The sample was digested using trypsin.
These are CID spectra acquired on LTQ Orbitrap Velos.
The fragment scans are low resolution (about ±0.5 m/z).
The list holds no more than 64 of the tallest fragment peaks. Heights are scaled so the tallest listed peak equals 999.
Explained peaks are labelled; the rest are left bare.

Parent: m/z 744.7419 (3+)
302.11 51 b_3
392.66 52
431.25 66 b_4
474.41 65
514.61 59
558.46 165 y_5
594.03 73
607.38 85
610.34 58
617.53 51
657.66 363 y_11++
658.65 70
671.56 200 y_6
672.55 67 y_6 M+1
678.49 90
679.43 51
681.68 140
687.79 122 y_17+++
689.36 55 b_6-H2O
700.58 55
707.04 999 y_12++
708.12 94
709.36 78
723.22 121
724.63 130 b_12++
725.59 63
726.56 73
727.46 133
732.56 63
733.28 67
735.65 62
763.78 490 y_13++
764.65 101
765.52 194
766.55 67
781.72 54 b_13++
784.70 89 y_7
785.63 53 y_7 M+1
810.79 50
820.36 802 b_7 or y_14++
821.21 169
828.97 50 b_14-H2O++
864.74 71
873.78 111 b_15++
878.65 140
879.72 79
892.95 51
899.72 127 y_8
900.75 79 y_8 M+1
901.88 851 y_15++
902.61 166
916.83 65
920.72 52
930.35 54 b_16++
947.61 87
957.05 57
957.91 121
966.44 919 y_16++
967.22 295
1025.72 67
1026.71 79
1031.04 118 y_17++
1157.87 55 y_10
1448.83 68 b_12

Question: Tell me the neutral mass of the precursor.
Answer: It comes to 2231.204 Da, via (m/z − 1.00728) × 3.

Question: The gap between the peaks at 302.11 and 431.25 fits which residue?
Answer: The separation is 129.14, consistent with glutamate (E) at residue mass 129.04.

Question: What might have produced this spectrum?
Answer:
1. DGEEYLIVREEDILAIVKK (0.99)

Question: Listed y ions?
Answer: y5, y6, y7, y8, y10, y11, y12, y13, y15, y16 and y17.

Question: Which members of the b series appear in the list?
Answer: b3, b4, b12, b13, b15 and b16.

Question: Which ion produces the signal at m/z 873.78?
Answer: m/z 873.78 is b_15++: the first 15 residues (DGEEYLIVREEDILA), charge 2+.

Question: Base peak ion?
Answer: The ion at m/z 707.04 is y_12++, corresponding to the last 12 residues (VREEDILAIVKK), charge 2+.